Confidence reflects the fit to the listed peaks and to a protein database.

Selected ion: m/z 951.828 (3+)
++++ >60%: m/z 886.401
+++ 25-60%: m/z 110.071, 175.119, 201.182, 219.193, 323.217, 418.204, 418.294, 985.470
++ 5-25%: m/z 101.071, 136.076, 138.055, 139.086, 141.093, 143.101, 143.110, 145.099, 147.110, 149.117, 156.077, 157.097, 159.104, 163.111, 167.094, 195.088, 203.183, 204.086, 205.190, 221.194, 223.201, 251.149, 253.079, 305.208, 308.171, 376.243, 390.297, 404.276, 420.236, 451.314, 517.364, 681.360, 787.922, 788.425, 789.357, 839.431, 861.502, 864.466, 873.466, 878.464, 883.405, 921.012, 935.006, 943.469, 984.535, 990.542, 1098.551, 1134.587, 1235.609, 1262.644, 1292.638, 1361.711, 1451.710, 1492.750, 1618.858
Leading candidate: (itraq8)-IVGGTEEGSQVSIGHIVPGGAADQDR
Confidence: firm
Also possible: none in contention
Bonds covered: 15 of 25
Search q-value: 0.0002
Protein match: Membrane-associated guanylate kinase, WW and PDZ domain-containing protein 2 (C7M84_005107, A0A423TIN4)
Location: 1021-1046
Precursor neutral mass: 2852.462 Da
Order taken from the database: G3-E6, G8-S9, S12-I13, G19-D23, Q24-D25
Interpreted peaks:
immonium Q 101.071
immonium H 110.071
internal VG 157.097
internal GH-CO 167.094
y1 175.119
internal GH 195.088
internal HI 251.149
internal IGH 308.171
a1 390.297
y3 418.204
b1 418.294
b2 517.364
y8 789.357
b6 861.502
b15++ 878.464
y9 886.401
b16++ 935.006
b17++ 984.535
y10 985.470
b7 990.542
y11 1098.551
b9 1134.587
y12 1235.609
b10 1262.644
y13 1292.638
b11 1361.711
y15 1492.750
b14 1618.858

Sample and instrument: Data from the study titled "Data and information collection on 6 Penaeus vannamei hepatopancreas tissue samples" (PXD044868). Source species: Penaeus vannamei. Conditions of this sample: material: hepatopancreas; treatment: white spot syndrome virus infection; time: 12 h post infection. The enzyme used for digestion was trypsin. Data acquired on Q Exactive HF.